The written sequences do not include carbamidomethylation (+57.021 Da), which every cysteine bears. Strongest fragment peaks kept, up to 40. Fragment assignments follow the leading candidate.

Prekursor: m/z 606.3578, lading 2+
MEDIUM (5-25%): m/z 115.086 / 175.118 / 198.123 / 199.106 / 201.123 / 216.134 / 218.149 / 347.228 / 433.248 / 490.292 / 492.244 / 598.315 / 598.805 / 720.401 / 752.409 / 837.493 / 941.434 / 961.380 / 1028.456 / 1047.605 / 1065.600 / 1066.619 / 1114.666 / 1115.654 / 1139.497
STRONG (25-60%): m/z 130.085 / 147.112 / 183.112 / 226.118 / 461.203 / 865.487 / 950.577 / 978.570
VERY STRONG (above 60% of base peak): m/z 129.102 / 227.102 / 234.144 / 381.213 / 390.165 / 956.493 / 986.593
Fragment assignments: {"y1 +K": 147.112, "y2 +S": 234.144, "y3 +L": 347.228, "y9": 986.593, "y10 +Q": 1114.666, "b2 +PQ": 226.118, "b7": 752.409, "b8 +L": 865.487, "b8(2+)": 433.248, "b9 +L": 978.570, "b10 +S": 1065.600, "y1-H2O": 129.102, "y1-NH3": 130.085, "y2-H2O": 216.134, "a2": 198.123, "a8": 837.493, "a9": 950.577}
What it could be:
1. PQSSRPVLLSK (prob. 99%)
Calculated monoisotopic mass: 1210.7034 Da
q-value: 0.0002
Protein: WD repeat and FYVE domain-containing protein 1 (WDFY1, Q8IWB7)
Position in protein: 9-19
Neutral mass: 1210.701 Da
Residues whose order the peaks leave open: S3-V7

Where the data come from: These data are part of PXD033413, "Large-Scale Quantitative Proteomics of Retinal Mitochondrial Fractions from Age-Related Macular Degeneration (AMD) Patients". The sample is from Homo sapiens. The sample: material: retinal pigment epithelium, organelle-enriched fraction; clinical group: early AMD (Minnesota Grading System stage 2). The proteins had been digested by trypsin. Acquired on Orbitrap Fusion Lumos.